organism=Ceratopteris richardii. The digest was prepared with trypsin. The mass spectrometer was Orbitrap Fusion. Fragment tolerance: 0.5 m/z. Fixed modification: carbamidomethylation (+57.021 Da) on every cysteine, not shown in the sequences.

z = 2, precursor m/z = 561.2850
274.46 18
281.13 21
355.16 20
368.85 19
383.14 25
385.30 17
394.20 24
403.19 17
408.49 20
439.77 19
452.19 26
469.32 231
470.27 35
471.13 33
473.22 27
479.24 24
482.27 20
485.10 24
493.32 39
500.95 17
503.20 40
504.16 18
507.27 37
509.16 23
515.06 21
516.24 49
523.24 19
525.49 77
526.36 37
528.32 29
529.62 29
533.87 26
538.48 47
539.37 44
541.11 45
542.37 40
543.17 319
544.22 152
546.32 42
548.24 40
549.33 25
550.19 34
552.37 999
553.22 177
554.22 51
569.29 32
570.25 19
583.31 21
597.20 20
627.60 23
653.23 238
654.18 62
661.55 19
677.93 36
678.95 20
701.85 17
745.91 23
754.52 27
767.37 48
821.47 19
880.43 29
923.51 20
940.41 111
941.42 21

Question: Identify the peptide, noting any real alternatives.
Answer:
1. AGILNTPSWY, 0.99

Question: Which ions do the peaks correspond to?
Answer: {"355.16": "b4", "452.19": "b5-NH3", "469.32": "b5", "470.27": "b5 isotope", "653.23": "y5", "654.18": "y5 isotope", "754.52": "b8", "767.37": "y6", "880.43": "y7", "923.51": "b9-NH3", "940.41": "b9", "941.42": "b9 isotope"}

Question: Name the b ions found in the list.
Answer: b4, b5, b8 and b9.

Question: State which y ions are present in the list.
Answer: y5, y6 and y7.

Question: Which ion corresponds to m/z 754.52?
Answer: It is b8 at m/z 754.52: the first 8 residues (AGILNTPS), charge 1+.

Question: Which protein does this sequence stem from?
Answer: Chlorophyll a-b binding protein, chloroplastic (KP509_22G073900, A0A8T2S9S2), residues 121 to 130 (not unique: other genes encoding it, 1).